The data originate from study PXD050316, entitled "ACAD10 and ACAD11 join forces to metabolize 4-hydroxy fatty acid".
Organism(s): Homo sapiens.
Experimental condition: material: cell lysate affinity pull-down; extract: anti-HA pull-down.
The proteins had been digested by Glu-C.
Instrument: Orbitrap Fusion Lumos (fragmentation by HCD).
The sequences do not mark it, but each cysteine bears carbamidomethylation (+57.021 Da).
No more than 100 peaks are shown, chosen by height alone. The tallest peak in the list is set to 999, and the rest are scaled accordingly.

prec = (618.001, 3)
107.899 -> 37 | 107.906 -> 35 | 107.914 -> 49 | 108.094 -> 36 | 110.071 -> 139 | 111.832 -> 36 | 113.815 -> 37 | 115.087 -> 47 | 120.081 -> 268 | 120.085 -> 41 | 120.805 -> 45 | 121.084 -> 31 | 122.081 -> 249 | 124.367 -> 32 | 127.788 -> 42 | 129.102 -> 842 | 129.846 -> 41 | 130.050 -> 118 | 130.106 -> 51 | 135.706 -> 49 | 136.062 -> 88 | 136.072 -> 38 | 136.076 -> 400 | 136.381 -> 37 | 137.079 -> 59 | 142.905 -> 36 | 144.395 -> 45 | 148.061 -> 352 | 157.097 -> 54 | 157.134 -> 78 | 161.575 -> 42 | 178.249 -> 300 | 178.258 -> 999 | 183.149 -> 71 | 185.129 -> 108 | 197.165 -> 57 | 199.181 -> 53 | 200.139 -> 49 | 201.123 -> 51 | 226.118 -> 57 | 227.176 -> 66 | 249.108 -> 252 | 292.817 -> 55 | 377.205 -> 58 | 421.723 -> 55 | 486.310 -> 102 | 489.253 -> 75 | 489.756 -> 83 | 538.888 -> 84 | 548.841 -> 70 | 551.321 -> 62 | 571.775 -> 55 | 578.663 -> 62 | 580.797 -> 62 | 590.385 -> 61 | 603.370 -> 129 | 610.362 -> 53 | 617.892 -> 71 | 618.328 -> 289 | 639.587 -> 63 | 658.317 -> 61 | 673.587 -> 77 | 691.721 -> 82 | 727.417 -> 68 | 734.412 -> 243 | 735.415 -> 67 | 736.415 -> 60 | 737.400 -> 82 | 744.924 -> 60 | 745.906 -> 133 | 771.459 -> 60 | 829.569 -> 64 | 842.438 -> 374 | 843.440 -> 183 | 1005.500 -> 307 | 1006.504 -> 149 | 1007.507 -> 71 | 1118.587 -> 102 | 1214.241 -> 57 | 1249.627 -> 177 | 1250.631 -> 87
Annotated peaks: 148.061 y1, 249.108 y2, 603.370 y5, 734.412 y6, 185.129 b2, 727.417 b7, 842.438 b8, 421.723 b8^2, 1005.500 b9, 1118.587 b10, 1249.627 b11, 745.906 b13^2, 130.050 y1-H2O, 737.400 b13-NH3^2, 157.134 a2, 486.310 LMKI internal, 136.076 immonium Y, 137.079 immonium Y isotope, 735.415 y6 isotope, 736.415 y6 2nd isotope, 843.440 b8 isotope, 1006.504 b9 isotope, 1007.507 b9 2nd isotope, 1250.631 b11 isotope
Putative peptide: LAGRDLTDYLMKILTE
How sure: 0.99
Other candidates: n/a
Elemental formula: C82H138N20O26S
Calculated mass: 1850.9812 Da
Explained intensity: 39%
Bond coverage: 9 of 15
Measured neutral mass: 1850.981 Da
Order not fixed by the main ion series: L1-A2, G3-T7, K12-I13